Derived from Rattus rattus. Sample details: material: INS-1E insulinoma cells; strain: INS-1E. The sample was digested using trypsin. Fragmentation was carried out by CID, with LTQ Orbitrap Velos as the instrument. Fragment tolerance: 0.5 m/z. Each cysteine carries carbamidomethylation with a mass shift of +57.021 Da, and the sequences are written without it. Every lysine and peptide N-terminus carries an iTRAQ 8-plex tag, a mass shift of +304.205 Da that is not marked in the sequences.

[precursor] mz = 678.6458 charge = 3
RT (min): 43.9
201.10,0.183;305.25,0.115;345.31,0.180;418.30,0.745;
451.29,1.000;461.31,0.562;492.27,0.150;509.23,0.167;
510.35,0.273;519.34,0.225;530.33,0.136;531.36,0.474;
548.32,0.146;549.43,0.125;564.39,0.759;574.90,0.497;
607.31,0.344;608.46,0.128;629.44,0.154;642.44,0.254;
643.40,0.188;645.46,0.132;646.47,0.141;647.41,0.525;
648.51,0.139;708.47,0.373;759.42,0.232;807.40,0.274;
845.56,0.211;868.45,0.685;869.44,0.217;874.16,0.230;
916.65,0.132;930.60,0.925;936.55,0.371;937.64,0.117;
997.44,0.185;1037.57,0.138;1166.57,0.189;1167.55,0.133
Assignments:
345.31	y3 +GLR
492.27	y4 +M(+15.99)
607.31	y5 +D
708.47	y6 +T
868.45	y7 +C
997.44	y8 +E
461.31	b2 +GV
548.32	b3 +S
647.41	b4 +V
807.40	b5 +C
936.55	b6 +E
1037.57	b7 +T
519.34	b7^2+
1166.57	b8 +E
845.56	b12^2+
874.16	b13^2+ +G
930.60	b14^2+ +L
530.33	b3-H2O
629.44	b4-H2O
510.35	b7-H2O^2+
574.90	b8-H2O^2+
608.46	y5 isotope
648.51	b4 isotope
869.44	y7 isotope
937.64	b6 isotope
1167.55	b8 isotope
Top candidate: GVSVCETECTDM(+15.99)GLR
Est. probability: 99%
Formula: C73[13C]7H136N23[15N]O31S3
Calculated mass: 2032.9171 Da
Cleavages seen: 13 of 14
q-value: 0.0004
Precursor neutral mass: 2032.916 Da
Order not shown by the fragments: G1-V2